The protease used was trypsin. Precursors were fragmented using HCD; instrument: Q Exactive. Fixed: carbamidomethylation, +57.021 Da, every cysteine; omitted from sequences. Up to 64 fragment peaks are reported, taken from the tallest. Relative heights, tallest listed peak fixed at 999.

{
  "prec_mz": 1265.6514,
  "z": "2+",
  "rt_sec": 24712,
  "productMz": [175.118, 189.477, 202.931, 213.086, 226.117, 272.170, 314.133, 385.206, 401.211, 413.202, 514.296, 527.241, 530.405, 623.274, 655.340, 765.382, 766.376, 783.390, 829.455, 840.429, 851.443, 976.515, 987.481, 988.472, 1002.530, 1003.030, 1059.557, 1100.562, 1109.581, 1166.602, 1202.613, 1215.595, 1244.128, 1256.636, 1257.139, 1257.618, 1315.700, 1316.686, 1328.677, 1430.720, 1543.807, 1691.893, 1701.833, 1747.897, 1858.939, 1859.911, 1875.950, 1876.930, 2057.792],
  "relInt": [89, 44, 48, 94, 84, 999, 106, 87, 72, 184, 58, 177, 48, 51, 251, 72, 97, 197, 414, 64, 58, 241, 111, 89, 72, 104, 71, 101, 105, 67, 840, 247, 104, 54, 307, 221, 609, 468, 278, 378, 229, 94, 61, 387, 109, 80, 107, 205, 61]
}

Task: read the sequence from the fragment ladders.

Since the precursor at m/z 1265.6514 has charge 2+, its neutral mass is 2529.288 Da.

y series | from C-terminus | start H2O + H+ (19.018):
y1 175.118: +156.100 = R
y2 272.170: +97.052 = P
y3 401.211: +129.041 = E
y4 514.296: +113.085 = L/I
y 829.455: +315.159 = an unresolved gap
y 976.515: +147.060 = F
y 1202.613: +226.098 = maybe E + P; order not shown
y 1315.700: +113.087 = L/I
y 1430.720: +115.020 = D
y 1543.807: +113.087 = L/I
y 1747.897: +204.090 = maybe F + G; order not shown
y 1875.950: +128.053 = Q
Spacing between the final y ion and MH+: 654.35 = an unresolved gap

The b ladder begins at 1.007 (a proton) and is read from the N-terminus:
b 314.133: +313.126 = an unresolved gap
b 413.202: +99.069 = V
b 527.241: +114.039 = N
b 655.340: +128.099 = K
b 783.390: +128.050 = Q
b 840.429: +57.039 = G
b 987.481: +147.052 = F
b 1100.562: +113.081 = L/I
b 1215.595: +115.033 = D
b 1328.677: +113.082 = L/I
b 1701.833: +373.156 = an unresolved gap

These singly charged ions give only part of the sequence: (313.126 Da)VNKQGFLDL(226.098 Da)F(315.159 Da)LEPR. L = Leu or Ile.

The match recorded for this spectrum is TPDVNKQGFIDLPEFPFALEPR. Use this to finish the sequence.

TPD weighs 313.127, for the gap of 313.126.
PE weighs 226.095, for the gap of 226.098.
PFA weighs 315.158, for the gap of 315.159.
The peptide's calculated mass is 2529.290 Da.

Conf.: 99%
Assigned peaks: 175.118 is y1; 272.170 is y2; 401.211 is y3; 514.296 is y4; 829.455 is y7; 976.515 is y8; 1202.613 is y10; 1315.700 is y11; 1430.720 is y12; 1543.807 is y13; 1747.897 is y15; 1875.950 is y16; 1002.530 is y17^2; 1059.557 is y18^2; 1166.602 is y20^2; 314.133 is b3; 413.202 is b4; 527.241 is b5; 655.340 is b6; 783.390 is b7; 840.429 is b8; 987.481 is b9; 1100.562 is b10; 1215.595 is b11; 1328.677 is b12; 1701.833 is b15; 1858.939 is y16-NH3; 765.382 is b7-H2O; 766.376 is b7-NH3; 385.206 is a4; 1256.636 is p-H2O^2; 1257.139 is p-NH3^2; 213.086 is int PD; 1003.030 is y17^2 13C